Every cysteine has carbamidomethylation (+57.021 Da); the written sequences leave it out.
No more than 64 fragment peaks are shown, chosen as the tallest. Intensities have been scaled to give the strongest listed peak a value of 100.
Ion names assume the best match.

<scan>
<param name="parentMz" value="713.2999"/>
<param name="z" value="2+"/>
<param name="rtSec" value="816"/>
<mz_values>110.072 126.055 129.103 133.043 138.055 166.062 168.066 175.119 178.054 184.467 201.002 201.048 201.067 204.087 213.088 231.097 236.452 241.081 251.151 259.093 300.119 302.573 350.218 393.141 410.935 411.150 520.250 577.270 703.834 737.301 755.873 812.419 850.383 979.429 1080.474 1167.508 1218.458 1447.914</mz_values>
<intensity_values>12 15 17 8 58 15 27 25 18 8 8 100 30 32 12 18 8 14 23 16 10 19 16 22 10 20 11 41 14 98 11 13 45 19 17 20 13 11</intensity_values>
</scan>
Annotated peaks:
- y1, 175.12
- y5, 520.25
- y6, 577.27
- y7, 737.30
- y8, 850.38
- y9, 979.43
- y10, 1080.47
- y11, 1167.51
- b2, 259.09
- b2-H2O, 241.08
- a2, 231.10
- immonium C(cam), 133.04
ID: EESTEICGSGSNR - almost certain
Modified residues: only the fixed ones
Elemental formula: C53H88N18O26S
Theoretical neutral mass: 1424.5838 Da
Matched intensity: 38%
Backbone bonds with an ion: 8 of 12
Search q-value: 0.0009
Measured neutral mass: 1424.585 Da
Order taken from the database: S9-N12

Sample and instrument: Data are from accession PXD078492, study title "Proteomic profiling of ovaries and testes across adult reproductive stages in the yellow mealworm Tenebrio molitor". Sampled organism(s): Tenebrio molitor. Conditions of this sample: material: ovary; time: 1 days post-eclosion. For digestion, trypsin was used. Fragmentation: HCD; instrument: Q Exactive HF.